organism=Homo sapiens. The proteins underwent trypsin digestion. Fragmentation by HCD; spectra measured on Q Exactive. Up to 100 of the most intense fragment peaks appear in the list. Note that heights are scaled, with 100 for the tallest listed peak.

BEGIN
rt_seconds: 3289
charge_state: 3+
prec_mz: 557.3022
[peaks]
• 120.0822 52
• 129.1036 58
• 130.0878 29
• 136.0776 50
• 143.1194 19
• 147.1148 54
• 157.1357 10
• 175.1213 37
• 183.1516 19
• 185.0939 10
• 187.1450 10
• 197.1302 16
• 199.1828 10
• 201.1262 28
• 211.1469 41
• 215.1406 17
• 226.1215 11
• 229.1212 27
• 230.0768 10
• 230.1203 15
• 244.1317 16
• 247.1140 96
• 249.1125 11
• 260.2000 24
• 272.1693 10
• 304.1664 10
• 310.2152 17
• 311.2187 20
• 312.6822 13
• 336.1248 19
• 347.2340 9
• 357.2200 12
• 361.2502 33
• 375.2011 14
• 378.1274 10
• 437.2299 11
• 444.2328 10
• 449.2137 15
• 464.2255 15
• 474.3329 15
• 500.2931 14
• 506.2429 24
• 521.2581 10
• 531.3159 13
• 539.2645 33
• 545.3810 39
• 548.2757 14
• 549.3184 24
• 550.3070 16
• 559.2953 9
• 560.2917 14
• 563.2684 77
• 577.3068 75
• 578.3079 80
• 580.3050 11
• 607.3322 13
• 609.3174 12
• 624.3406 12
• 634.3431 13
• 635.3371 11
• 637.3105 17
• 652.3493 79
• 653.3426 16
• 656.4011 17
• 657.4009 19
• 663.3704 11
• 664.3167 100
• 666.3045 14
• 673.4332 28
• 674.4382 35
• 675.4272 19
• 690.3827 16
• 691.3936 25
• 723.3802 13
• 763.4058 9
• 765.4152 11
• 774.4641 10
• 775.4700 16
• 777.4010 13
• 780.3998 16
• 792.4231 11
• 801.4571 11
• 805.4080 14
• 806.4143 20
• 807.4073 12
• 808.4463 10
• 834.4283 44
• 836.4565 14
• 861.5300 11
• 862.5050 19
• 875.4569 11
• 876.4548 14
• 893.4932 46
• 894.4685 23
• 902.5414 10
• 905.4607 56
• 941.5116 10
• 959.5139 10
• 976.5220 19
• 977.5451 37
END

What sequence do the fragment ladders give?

Neutral precursor mass: 1668.885 Da, from m/z 557.3022 at charge 3+.

y ladder, read from the C-terminal end, beginning with water plus a proton (19.018):
y1 175.1213: +156.1035 = R
y2 304.1664: +129.0451 = E
y3 375.2011: +71.0347 = A
y4 506.2429: +131.0418 = M
y5 563.2684: +57.0255 = G
y6 664.3167: +101.0483 = T
y7 777.4010: +113.0843 = L/I
y8 834.4283: +57.0273 = G
y9 905.4607: +71.0324 = A
The gap from the last y ion to the whole peptide (MH+) is 764.43, which corresponds to a stretch that the mass alone does not identify

b ladder as read from the N-terminus, with a proton (1.007) as the base:
b2 201.1262: +200.1189 = a gap consistent with L/I + S, or T + V
b? 539.2645: +338.1383 = a stretch that the mass alone does not identify
b? 652.3493: +113.0848 = L/I
b? 893.4932: +241.1439 = a gap consistent with L/I + Q

Between the cleavages of b 652.3493 and y 905.4607, by the precursor mass: 113.09 = L/I

Putting the steps together: <gap 200.1189><gap 338.1383>LLAGLTGMAER. This is not a full sequence. L is written for L/I.

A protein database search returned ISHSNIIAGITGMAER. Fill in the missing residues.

IS weighs 200.116, for the gap of 200.1189.
HSN weighs 338.134, for the gap of 338.1383.
Whole peptide: calculated 1668.862 Da, measured 1668.885.

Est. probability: 99%
Assigned peaks: 664.3167 y(6), 652.3493 b(6), 563.2684 y(5), 905.4607 y(9), 893.4932 b(9), 834.4283 y(8), 175.1213 y(1), 539.2645 b(5), 201.1262 b(2), 506.2429 y(4), 375.2011 y(3), 634.3431 b(6)-H2O, 777.4010 y(7), 444.2328 y(9)-H2O(2+), 521.2581 b(5)-H2O, 304.1664 y(2)